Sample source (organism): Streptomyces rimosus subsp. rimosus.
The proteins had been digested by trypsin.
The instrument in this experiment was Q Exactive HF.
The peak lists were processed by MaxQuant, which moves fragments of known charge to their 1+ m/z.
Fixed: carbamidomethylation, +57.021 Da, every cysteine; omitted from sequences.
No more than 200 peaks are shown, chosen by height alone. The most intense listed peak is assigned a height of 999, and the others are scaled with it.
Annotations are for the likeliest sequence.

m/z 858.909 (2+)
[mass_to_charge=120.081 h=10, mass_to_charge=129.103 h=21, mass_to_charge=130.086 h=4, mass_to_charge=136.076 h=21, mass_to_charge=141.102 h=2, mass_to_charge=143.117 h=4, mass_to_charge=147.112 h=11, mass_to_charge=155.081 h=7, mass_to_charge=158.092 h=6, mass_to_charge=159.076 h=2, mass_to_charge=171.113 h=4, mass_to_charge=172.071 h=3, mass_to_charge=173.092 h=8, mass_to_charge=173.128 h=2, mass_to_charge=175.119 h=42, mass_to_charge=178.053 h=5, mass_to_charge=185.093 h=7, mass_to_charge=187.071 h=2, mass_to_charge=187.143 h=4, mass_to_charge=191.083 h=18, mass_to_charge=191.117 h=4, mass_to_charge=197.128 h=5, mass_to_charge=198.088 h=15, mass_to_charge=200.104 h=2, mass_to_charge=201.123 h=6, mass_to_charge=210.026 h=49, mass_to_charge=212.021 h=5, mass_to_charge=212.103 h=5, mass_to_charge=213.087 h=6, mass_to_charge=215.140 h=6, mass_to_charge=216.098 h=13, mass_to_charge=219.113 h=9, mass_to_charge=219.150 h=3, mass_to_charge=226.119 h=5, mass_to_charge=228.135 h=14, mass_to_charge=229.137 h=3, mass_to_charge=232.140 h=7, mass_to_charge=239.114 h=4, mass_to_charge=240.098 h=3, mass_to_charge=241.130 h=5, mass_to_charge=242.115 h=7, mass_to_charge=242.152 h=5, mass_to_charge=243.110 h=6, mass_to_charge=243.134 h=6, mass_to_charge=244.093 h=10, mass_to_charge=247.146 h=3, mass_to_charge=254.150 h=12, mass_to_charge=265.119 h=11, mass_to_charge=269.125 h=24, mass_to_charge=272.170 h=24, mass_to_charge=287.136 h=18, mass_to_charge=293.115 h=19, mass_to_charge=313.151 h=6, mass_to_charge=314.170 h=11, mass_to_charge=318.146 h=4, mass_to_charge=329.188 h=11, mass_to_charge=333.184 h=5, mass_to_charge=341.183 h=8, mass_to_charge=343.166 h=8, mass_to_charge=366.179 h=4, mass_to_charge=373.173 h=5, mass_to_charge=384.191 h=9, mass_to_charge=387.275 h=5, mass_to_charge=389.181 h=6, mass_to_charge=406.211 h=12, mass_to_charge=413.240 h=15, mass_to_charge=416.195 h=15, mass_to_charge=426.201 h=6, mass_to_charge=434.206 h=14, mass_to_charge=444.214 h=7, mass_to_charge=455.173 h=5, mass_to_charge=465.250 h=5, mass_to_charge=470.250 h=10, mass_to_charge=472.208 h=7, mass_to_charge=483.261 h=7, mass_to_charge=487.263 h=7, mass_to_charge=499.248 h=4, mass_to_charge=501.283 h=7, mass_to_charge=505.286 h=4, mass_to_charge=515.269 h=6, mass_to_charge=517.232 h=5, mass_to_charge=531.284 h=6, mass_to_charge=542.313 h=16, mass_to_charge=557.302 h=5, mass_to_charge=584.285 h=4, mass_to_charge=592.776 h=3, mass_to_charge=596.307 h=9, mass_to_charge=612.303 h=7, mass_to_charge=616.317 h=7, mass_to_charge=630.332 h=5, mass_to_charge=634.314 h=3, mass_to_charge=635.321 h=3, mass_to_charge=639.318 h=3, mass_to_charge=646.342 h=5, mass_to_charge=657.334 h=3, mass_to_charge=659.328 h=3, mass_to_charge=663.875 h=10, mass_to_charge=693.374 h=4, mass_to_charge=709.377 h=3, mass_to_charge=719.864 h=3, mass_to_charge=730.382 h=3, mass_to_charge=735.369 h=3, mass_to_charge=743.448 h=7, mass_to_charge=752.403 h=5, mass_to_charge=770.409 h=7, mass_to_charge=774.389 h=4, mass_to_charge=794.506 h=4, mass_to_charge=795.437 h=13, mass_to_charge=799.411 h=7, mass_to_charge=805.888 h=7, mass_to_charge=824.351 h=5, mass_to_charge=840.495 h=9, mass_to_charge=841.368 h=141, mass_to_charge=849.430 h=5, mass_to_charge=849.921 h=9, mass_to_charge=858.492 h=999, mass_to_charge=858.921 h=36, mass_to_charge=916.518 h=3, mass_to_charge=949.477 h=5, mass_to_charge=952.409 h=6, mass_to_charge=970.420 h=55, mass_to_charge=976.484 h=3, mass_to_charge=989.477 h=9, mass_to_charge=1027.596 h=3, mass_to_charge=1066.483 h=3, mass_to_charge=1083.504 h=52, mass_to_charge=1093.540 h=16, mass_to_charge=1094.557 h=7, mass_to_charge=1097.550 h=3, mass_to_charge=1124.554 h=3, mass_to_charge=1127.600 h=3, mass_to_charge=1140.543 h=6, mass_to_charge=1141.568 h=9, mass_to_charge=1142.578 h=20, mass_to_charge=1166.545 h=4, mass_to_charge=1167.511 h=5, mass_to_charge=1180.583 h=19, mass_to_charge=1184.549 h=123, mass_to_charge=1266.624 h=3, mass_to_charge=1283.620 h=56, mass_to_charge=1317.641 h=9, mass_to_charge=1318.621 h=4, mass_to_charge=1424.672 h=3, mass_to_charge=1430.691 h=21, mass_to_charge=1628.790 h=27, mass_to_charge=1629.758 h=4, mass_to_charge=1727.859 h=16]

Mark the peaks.
mz,ion
175.119,y1 +R
232.140,y2 +G
470.250,y4 +HT
584.285,y5 +N
841.368,y7 +PC
970.420,y8 +E
1083.504,y9 +L
1184.549,y10 +T
592.776,y10++
1283.620,y11 +V
1430.691,y12 +F
216.098,b3 +GGT
287.136,b4 +A
434.206,b5 +F
634.314,b7 +VT
158.092,y1-NH3
824.351,y7-NH3
952.409,y8-H2O
1066.483,y9-NH3
1166.545,y10-H2O
198.088,b3-H2O
269.125,b4-H2O
416.195,b5-H2O
616.317,b7-H2O
406.211,a5
155.081,TA-H2O internal
159.076,GT internal
173.092,TA internal
173.128,VT-CO internal
187.143,TL-CO internal
191.117,AF-CO internal
197.128,TL-H2O internal
201.123,VT internal
215.140,TL internal
219.113,AF internal
219.150,FV-CO internal
239.114,HT internal
243.134,LE internal
247.146,FV internal
120.081,imm F

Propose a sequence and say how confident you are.
GGTAFVTLEPCNHTGR
Confidence in the match: 99%

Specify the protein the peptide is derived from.
Riboflavin biosynthesis protein RibD (ribD2, A0ABY3ZAU0), residues 71 to 86.

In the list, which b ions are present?
b3, b4, b5 and b7.

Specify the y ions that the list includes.
y1, y2, y4, y5, y7, y8, y9, y10, y11 and y12.